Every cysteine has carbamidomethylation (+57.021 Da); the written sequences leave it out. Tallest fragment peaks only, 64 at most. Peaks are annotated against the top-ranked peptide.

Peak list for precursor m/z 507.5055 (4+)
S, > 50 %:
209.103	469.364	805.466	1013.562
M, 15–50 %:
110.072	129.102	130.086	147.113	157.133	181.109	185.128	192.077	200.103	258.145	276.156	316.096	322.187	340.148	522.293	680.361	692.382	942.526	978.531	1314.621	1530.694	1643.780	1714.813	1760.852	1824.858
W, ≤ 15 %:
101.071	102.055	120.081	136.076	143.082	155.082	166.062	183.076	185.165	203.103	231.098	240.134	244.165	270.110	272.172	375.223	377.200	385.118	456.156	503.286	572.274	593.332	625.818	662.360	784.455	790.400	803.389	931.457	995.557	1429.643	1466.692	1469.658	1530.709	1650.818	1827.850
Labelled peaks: 101.071 -> imm(Q), 102.055 -> imm(E), 110.072 -> imm(H), 129.102 -> y1-H2O+, 130.086 -> y1-NH3+, 147.113 -> y1+, 157.133 -> a2+, 185.128 -> b2+, 503.286 -> y4+, 572.274 -> y14+++, 1314.621 -> y10+, 1429.643 -> y11+, 1466.692 -> y12-CH4SO+, 1530.694 -> y12+, 1643.780 -> y13+, 1650.818 -> y14-CH4SO+, 1714.813 -> y14+, 1824.858 -> y15-H2O+
Possible peptides: {"LAQALTDM(ox)RQQHDEQVK": "secure, 98%"}
Formula: C83H139N27O30S
Monoisotopic mass: 2025.9902 Da
Mass error: +1.3 ppm
Intensity explained: 31%
Source protein: Lamin-B1 isoform X1 (lmnb1, A0AC58GIK1)
Precursor neutral mass: 2025.993 Da
Stretches of unproven order: L1-A2, M8-D13, E14-V16

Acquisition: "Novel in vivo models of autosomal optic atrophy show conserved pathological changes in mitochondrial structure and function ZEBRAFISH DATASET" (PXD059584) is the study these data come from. organism=Danio rerio. The study tests how loss of Opa1, the gene behind autosomal optic atrophy, affects mitochondrial proteins in vivo, using zebrafish opa1 crispant larvae. Heads of opa1 crispant and buffer-injected control larvae at about 123 hours post fertilisation were compared by label-free proteomics. The digest was prepared with trypsin. The mass spectrometer used for acquisition was Q Exactive. Where isotope peaks gave a fragment's charge, it was converted to its singly charged m/z.